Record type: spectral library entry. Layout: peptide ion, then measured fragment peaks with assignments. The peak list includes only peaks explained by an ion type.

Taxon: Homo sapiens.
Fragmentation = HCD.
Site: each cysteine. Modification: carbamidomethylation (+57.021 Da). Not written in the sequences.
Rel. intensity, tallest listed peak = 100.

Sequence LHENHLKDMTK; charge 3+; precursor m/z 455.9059
110.07 ... 35 <immonium H>
129.10 ... 39 <y1-H2O>
130.09 ... 24 <y1-NH3>
147.11 ... 23 <y1>
219.08 ... 2 <internal-DM-CO>
223.16 ... 15 <a2>
230.15 ... 4 <y2-H2O>
239.12 ... 4 <internal-HE-CO>
247.08 ... 2 <internal-DM>
248.16 ... 13 <y2>
251.15 ... 51 <b2>
252.11 ... 2 <internal-NH>
267.11 ... 8 <internal-HE>
311.67 ... 1 <y5++>
316.15 ... 14 <b5++>
363.14 ... 12 <internal-HEN-H2O>
365.20 ... 2 <internal-NHL>
368.21 ... 6 <y6++>
372.70 ... 2 <b6++>
379.20 ... 19 <y3>
380.20 ... 13 <b3>
381.15 ... 14 <internal-HEN>
418.21 ... 100 <y10+++>
436.74 ... 9 <b7++>
449.90 ... 6 <parent-H2O+++>
450.23 ... 12 <parent-NH3+++>
476.22 ... 8 <y4-H2O>
485.25 ... 6 <b8-H2O++>
485.75 ... 4 <b8-NH3++>
493.76 ... 8 <y8++>
518.21 ... 15 <internal-HENH>
549.28 ... 24 <y9-H2O++>
550.77 ... 1 <b9-H2O++>
558.28 ... 31 <y9++>
559.78 ... 6 <b9++>
601.30 ... 2 <b10-H2O++>
603.30 ... 10 <a5>
610.30 ... 5 <b10++>
614.27 ... 2 <b5-NH3>
617.81 ... 5 <y10-H2O++>
618.30 ... 9 <y10-NH3++>
622.33 ... 36 <y5>
626.81 ... 33 <y10++>
631.30 ... 23 <b5>
735.41 ... 14 <y6>
872.47 ... 6 <b7>
986.52 ... 4 <y8>
How sure: high